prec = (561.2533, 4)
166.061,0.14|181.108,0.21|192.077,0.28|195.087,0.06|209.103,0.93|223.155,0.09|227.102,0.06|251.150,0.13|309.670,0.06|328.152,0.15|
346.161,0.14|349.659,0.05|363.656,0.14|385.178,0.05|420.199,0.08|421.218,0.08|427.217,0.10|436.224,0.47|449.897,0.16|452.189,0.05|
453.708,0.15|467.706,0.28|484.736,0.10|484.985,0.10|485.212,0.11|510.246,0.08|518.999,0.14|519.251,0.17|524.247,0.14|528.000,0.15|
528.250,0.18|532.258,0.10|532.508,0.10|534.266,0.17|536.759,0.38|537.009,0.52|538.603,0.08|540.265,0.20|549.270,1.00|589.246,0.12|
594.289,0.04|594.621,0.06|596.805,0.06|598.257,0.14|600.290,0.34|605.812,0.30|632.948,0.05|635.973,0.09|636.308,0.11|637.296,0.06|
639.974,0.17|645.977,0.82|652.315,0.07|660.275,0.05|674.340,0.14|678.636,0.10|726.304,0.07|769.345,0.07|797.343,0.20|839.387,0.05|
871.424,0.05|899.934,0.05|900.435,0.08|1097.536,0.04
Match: unassigned

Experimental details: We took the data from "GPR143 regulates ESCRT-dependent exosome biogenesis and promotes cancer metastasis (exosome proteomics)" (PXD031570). Sample from Homo sapiens. Experimental condition: strain: MCF7; material: exosomes. Recorded on Q Exactive.